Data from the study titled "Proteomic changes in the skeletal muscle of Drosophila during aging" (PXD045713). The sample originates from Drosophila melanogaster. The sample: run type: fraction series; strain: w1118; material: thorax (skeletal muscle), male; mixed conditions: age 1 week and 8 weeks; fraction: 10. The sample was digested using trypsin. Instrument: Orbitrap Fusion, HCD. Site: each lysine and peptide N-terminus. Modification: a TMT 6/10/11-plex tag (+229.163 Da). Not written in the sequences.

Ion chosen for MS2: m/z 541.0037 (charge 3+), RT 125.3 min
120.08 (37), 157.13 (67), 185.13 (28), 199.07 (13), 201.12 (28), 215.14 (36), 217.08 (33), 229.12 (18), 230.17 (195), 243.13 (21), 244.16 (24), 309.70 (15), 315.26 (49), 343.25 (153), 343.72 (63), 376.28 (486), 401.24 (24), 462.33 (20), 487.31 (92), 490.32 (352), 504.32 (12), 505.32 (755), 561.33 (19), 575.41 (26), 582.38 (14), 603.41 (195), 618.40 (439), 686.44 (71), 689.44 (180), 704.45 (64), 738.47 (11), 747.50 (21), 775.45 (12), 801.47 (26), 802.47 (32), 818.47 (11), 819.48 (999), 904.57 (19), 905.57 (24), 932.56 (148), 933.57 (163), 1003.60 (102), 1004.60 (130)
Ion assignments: y1 = 376.28, y2 = 505.32, y3 = 618.40, y3++ = 309.70, y4 = 689.44, b1 = 343.25, b2 = 490.32, b3 = 603.41, b4 = 704.45, b5 = 819.48, b6 = 932.56, b7 = 1003.60, y2-H2O = 487.31, y2-H2O++ = 244.16, b4-H2O = 686.44, b5-H2O = 801.47, a1 = 315.26, a2 = 462.33, a3 = 575.41, a6 = 904.57, int(LA-CO) = 157.13, int(LA) = 185.13, int(TD-H2O) = 199.07, int(DL-CO) = 201.12, int(IT) = 215.14, int(TD) = 217.08, int(DL) = 229.12, int(LE) = 243.13, imm. F = 120.08, whole tag = 230.17, b6 M+1 = 933.57
Matches:
1. IFITDLALEK 99%
PTMs: only the fixed ones
Theoretical neutral mass: 1619.9904 Da
Precursor error: -0.7 ppm
Bond coverage: 9 of 9
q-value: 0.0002
Observed mass: 1619.989 Da
Residues whose order the peaks leave open: none